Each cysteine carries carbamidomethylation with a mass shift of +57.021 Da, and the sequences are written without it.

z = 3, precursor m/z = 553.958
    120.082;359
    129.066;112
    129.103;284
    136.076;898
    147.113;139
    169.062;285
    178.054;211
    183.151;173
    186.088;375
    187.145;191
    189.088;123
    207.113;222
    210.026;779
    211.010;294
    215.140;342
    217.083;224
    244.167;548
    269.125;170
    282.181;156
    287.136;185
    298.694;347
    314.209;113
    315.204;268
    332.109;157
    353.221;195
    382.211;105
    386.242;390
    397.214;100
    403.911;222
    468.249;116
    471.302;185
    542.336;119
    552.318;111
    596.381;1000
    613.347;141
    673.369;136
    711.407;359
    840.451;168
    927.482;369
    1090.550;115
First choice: GQTLVAYSEDPIAAPK - confident
Elemental formula: C74H118N18O25
Cleavages seen: 11 of 15
Measured neutral mass: 1658.852 Da
Order taken from the database: G1-Q2, L4-A6, P11-I12
Fragment ions:
129.103 → y1-H2O
136.076 → imm. Y
147.113 → y1
169.062 → b2-NH3
186.088 → b2
187.145 → internal TL-CO
189.088 → internal SE-CO
215.140 → internal TL
217.083 → internal SE
244.167 → y2
269.125 → b3-H2O
282.181 → internal PIA
287.136 → b3
298.694 → y6²⁺
314.209 → internal TLV
315.204 → y3
332.109 → internal SED
353.221 → internal PIAA
382.211 → b4-H2O
386.242 → y4
552.318 → b6-H2O
596.381 → y6
711.407 → y7
840.451 → y8
927.482 → y9
1090.550 → y10

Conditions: The proteins had been digested by trypsin. Instrument | Q Exactive.